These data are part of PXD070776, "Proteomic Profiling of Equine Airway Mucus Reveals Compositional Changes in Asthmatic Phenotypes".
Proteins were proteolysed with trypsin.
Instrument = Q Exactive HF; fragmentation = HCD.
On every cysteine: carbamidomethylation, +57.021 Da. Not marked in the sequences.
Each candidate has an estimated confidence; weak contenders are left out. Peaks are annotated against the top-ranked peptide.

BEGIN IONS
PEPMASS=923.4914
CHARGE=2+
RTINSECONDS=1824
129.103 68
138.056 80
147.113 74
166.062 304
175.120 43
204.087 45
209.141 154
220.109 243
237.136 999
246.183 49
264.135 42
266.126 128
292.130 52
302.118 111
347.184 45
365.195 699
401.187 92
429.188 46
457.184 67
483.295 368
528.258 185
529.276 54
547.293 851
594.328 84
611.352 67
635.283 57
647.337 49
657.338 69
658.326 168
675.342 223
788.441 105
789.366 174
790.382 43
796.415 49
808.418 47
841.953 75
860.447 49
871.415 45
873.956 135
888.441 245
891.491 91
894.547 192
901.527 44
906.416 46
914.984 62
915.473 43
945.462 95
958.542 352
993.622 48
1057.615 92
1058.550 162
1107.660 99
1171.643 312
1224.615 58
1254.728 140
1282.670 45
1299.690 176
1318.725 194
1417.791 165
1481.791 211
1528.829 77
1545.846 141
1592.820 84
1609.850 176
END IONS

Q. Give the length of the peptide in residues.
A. 16 amino acid residues.

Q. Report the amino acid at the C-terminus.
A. The residue is lysine (K).

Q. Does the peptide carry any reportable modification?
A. Yes. To be listed: oxidation on M14.

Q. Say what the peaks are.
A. 129.103: y1-H2O | 147.113: y1 | 209.141: a2 | 237.136: b2 | 246.183: y2 | 264.135: internal QY-CO | 266.126: internal HQ | 292.130: internal QY | 302.118: internal PGM(+15.99) | 347.184: b3-H2O | 365.195: b3 | 401.187: internal PGM(+15.99)V | 429.188: internal HQY | 483.295: y5-CH4SO | 528.258: b4 | 547.293: y5 | 611.352: y6-CH4SO | 658.326: y6-NH3 | 788.441: y7 | 789.366: b6 | 841.953: y15-CH4SO 2+ | 860.447: a7 | 871.415: b7-NH3 | 873.956: y15 2+ | 888.441: b7 | 891.491: precursor-CH4SO 2+ | 894.547: y9-CH4SO | 901.527: y8 | 914.984: precursor-NH3 2+ | 945.462: b8 | 958.542: y9 | 1057.615: y10 | 1058.550: b9 | 1107.660: y11-CH4SO | 1254.728: y12-CH4SO | 1282.670: b11-NH3 | 1299.690: b11 | 1318.725: y12 | 1417.791: y13-CH4SO | 1481.791: y13 | 1545.846: y14-CH4SO | 1592.820: y14-NH3 | 1609.850: y14

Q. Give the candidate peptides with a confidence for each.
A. VHQYFNVGLIQPGM(+15.99)VK
Est. probability: 98%

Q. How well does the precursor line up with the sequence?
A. The expected m/z is 923.4876, making the error +4.1 ppm.

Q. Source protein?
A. Complement C3 (C3, A0A9L0RG95), residues 1536 to 1551.

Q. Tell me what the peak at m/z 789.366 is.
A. What appears at m/z 789.366 is b6, namely the first 6 residues (VHQYFN), charge 1+.

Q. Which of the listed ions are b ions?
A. b2, b3, b4, b6, b7, b8, b9 and b11.